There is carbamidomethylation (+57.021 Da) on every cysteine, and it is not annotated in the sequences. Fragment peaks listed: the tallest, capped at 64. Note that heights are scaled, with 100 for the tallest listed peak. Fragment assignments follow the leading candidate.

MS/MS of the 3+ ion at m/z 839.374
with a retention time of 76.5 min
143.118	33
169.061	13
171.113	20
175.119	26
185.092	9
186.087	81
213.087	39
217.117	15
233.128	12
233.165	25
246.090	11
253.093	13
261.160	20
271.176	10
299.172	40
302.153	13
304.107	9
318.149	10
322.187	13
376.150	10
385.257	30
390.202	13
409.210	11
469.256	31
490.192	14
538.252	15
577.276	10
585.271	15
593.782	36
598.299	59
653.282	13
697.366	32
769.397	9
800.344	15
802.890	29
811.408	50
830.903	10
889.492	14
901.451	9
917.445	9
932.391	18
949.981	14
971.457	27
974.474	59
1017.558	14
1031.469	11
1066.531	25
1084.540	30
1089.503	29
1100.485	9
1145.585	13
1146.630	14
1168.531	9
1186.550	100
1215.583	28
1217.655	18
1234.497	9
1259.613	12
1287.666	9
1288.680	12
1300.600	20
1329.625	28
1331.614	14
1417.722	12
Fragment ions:
409.210  y3 +FDK
538.252  y4 +E
653.282  y5 +N[Deamidated]
800.344  y6 +F
1234.497  y10
171.113  b2 +AV
318.149  b3 +M[Oxidation]
917.445  b8
585.271  b10^2+ +HD
143.118  a2
Peptide: AVM[Oxidation]VSHYIHDLSSEMFN[Deamidated]EFDK
How sure: 0.65
Close rivals: AVMVSHYIHDLSSEM[Oxidation]FN[Deamidated]EFDK 0.10; AVMVSHYIH[Oxidation]DLSSEMFN[Deamidated]EFDK 0.05
Observed mass: 2515.100 Da

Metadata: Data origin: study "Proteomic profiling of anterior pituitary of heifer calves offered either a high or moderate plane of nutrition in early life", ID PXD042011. Sampled organism(s): Bos taurus. Conditions of this sample: material: anterior pituitary; treatment: high plane of nutrition; time: 21 weeks of age. Proteins were proteolysed with trypsin. Mass spectrometer Q Exactive HF, fragmentation HCD.